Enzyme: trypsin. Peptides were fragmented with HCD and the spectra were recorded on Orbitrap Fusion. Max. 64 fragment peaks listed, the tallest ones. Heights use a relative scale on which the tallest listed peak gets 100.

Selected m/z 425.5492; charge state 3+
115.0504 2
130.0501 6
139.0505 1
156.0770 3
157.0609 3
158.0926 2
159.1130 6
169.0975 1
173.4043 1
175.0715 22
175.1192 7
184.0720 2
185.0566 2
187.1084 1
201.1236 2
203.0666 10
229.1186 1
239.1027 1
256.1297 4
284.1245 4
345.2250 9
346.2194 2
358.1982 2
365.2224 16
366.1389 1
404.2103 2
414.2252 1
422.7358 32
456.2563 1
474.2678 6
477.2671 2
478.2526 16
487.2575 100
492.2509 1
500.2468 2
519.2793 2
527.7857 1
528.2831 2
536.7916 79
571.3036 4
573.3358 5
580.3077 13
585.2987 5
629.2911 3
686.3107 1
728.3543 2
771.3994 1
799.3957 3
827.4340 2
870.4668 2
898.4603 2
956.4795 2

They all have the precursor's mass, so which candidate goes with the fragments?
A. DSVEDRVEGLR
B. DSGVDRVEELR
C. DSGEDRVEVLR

Choice A, DSVEDRVEGLR.

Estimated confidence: 99%
Annotation:
- 158.0926: y1-17
- 159.1130: internal-SV-28
- 169.0975: internal-SV-18
- 175.0715: a2
- 175.1192: y1
- 185.0566: b2-18
- 187.1084: internal-SV
- 201.1236: internal-VE-28
- 203.0666: b2
- 229.1186: internal-VE
- 284.1245: b3-18
- 345.2250: y3
- 358.1982: y9(3+)
- 365.2224: y6(2+)
- 414.2252: y7-17(2+)
- 422.7358: y7(2+)
- 456.2563: y4-18
- 474.2678: y4
- 478.2526: y8-18(2+)
- 487.2575: y8(2+)
- 500.2468: internal-VEDR
- 527.7857: y9-18(2+)
- 528.2831: y9-17(2+)
- 536.7916: y9(2+)
- 571.3036: y10-18(2+)
- 573.3358: y5
- 580.3077: y10(2+)
- 827.4340: y7-17
- 956.4795: y8-17